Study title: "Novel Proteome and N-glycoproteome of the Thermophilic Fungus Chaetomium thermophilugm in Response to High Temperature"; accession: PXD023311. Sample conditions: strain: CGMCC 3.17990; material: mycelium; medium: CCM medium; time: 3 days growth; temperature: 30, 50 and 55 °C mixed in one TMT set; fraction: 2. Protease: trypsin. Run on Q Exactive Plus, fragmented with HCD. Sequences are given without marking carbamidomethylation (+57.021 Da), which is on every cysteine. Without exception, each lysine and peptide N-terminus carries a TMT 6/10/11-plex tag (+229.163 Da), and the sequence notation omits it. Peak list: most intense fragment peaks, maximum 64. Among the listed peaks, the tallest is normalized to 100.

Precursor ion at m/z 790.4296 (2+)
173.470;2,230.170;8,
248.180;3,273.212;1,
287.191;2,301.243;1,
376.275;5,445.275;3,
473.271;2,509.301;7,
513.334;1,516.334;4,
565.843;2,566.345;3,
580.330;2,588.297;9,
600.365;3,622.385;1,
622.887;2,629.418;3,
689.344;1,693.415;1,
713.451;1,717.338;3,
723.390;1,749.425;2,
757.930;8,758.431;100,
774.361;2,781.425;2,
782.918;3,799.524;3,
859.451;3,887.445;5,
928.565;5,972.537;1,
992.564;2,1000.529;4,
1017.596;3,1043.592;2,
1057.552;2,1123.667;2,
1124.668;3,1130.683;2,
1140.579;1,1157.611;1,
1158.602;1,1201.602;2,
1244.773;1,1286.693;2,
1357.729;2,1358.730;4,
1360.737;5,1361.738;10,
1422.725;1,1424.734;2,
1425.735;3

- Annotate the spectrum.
  376.275 = y1+ +K | 580.330 = y3+ +GM(ox) | 693.415 = y4+ +L | 992.564 = y7+ +EGL | 287.191 = b1+ +G | 473.271 = b2+ +W | 588.297 = b3+ +D | 717.338 = b4+ +E | 774.361 = b5+ +G | 887.445 = b6+ +L | 1000.529 = b7+ +L | 1057.552 = b8+ +G | 516.334 = y3-CH4SO+ | 629.418 = y4-CH4SO+ | 799.524 = y6-CH4SO+ | 928.565 = y7-CH4SO+ | 1043.592 = y8-CH4SO+ | 1140.579 = b9-CH4SO+ | 445.275 = a2+ | 689.344 = a4+ | 859.451 = a6+ | 972.537 = a7+ | 758.431 = p-CH4SO++ | 781.425 = p-H2O++ | 230.170 = intact tag

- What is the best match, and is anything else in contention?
  GWDEGLLGM(ox)K
Certainty: 95%
Runners-up: GWDEAVLGM(ox)K - 5%
The evidence is split between these peptides.

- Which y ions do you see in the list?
  y1, y3, y4 and y7.

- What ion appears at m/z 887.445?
  mz=887.445; ion=b6+; description=the first 6 residues (GWDEGL), charge 1+

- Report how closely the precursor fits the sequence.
  theoretical_mz=790.4314; error=-2.2 ppm.

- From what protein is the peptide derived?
  peptidylprolyl isomerase (CTHT_0068320, G0SH14, Chaetomium thermophilum), residues 65 to 74.